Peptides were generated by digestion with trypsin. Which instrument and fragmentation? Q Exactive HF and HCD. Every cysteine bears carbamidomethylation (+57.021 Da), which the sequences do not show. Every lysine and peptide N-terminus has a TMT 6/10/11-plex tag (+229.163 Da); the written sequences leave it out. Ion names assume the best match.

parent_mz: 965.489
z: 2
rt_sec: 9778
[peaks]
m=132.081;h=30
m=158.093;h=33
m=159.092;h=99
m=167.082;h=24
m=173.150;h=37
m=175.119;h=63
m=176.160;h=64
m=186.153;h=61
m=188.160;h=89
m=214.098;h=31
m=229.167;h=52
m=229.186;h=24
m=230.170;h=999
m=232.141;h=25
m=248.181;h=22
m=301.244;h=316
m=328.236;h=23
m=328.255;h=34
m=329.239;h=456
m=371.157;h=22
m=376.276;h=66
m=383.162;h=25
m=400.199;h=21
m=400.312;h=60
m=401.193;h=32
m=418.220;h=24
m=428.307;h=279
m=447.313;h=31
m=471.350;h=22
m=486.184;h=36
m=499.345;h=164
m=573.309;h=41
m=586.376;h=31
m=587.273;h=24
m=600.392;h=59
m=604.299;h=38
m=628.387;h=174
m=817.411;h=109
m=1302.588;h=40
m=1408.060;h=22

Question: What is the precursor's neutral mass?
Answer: 1928.963 Da = 2 × (m/z − 1.00728).

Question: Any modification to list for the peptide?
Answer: Modifications to report: none.

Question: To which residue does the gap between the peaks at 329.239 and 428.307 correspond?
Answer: Observed 99.068, residue mass 99.068, matched to valine (V).

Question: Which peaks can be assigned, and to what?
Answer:
175.12: y1
232.14: y2
418.22: y3
604.30: y4
817.41: y6
1302.59: y11
329.24: b1
428.31: b2
499.35: b3
628.39: b4
158.09: y1-NH3
401.19: y3-NH3
587.27: y4-NH3
301.24: a1
400.31: a2
471.35: a3
600.39: a4
371.16: int(EPGS)
400.20: int(NVW)
486.18: int(PGSED)
159.09: imm. W
230.17: whole tag

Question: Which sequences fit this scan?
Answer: VVAEPGSEDNVWWGR
Estimated confidence: 0.99

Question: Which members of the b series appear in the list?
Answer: b1, b2, b3 and b4.

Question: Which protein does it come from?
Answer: phosphoenolpyruvate carboxykinase (ATP) (PEPCK_1, R1EG52), residues 92 to 106.

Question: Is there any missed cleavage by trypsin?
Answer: Zero missed sites.